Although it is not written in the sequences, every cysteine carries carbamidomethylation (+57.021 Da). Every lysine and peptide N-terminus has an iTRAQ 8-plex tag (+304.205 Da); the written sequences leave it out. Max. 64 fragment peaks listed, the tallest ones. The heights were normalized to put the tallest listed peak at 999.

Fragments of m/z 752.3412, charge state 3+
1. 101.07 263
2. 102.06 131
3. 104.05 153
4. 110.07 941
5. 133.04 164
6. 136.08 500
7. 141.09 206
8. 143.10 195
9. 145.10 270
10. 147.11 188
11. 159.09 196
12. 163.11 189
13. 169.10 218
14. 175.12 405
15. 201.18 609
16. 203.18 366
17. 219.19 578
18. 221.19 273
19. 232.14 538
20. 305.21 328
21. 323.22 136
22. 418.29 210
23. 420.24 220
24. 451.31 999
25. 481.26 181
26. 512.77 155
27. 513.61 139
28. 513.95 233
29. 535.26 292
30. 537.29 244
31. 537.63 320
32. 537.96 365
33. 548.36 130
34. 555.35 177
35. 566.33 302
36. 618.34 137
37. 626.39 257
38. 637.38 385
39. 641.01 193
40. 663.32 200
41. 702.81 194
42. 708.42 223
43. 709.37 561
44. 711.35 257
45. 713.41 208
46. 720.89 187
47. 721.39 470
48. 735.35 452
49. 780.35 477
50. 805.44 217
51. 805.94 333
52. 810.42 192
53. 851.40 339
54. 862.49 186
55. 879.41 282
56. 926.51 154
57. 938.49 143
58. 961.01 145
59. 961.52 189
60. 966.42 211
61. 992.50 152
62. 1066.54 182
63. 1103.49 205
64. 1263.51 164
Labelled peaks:
y1+ +R	175.12
y2+ +G	232.14
y7+	851.40
y8+ +D	966.42
y9+ +H	1103.49
y10+ +C	1263.51
b1+ +D	420.24
b2+ +D	535.26
b4+ +MN	780.35
b5+ +V	879.41
b6+ +L	992.50
b9++ +CHD	702.81
imm M	104.05
imm H	110.07
imm C(cam)	133.04
imm Y	136.08
Putative peptide: DDMNVLCHDYLNNDGR
Conf.: 99%
PTMs: only the fixed ones
Calculated mass: 2254.0050 Da
Precursor error: -1.4 ppm
Explained intensity: 29%
Cleavages seen: 10 of 15
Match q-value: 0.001
Observed mass: 2254.002 Da
Stretches of unproven order: M3-N4, Y10-D14

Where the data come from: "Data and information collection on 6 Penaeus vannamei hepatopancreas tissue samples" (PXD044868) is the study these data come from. Material from Penaeus vannamei was analysed. Experimental condition: material: hepatopancreas; treatment: white spot syndrome virus infection; time: 12 h post infection. The proteins were cleaved with trypsin. MS/MS acquired on Q Exactive HF.